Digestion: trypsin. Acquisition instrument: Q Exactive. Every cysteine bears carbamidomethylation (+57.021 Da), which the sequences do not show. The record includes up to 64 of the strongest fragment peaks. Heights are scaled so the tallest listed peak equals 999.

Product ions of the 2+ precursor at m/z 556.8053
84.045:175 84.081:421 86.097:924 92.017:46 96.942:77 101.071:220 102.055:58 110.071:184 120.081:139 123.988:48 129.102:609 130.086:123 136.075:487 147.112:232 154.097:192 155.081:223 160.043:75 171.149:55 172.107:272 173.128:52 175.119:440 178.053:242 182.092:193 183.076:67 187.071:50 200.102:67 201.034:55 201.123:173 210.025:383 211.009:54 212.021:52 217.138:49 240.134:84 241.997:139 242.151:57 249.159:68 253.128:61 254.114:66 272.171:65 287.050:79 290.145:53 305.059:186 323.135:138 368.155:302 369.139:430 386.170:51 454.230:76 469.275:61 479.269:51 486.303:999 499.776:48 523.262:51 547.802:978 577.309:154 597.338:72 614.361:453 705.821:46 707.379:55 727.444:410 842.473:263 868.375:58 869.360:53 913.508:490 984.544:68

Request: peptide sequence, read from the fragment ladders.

For precursor m/z 556.8053 and charge 2+: neutral mass 1111.596 Da.

The y series goes from the C-terminus, and its starting value is water plus a proton (19.018):
y1 175.119: +156.101 = R
y? 486.303: +311.184 = a stretch that the mass alone does not identify
y? 614.361: +128.058 = Q
y? 727.444: +113.083 = L/I
y? 842.473: +115.029 = D
y? 913.508: +71.035 = A
y? 984.544: +71.036 = A
The gap from the last y ion to the whole peptide (MH+) is 128.06, which corresponds to Q

b series read N-terminus first; origin at a proton (1.007):
b2 200.102: +199.095 = a gap consistent with A + Q
b? 386.170: +186.068 = a gap consistent with W, or A + D, or E + G

That gives QAADLQ<gap 311.184>R; these steps do not settle the rest. Read L as L or I.

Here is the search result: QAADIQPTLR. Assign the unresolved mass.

Gap 311.184 -> PTL (311.185)
Total: 1111.599 Da calculated, 1111.596 Da from the precursor.

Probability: 0.99
Ion assignments:
ion	m/z
immonium Q-NH3	84.045
immonium L/I	86.097
a1	101.071
a2	172.107
y1	175.119
b2-H2O	182.092
b2-NH3	183.076
internal AD	187.071
b2	200.102
internal IQ	242.151
b3-H2O	253.128
b3-NH3	254.114
b4-H2O	368.155
b4-NH3	369.139
b4	386.170
internal DIQP	454.230
y4-NH3	469.275
y4	486.303
prec-H2O²⁺	547.802
y5-NH3	597.338
y5	614.361
y6	727.444
y7	842.473
y8	913.508
y9	984.544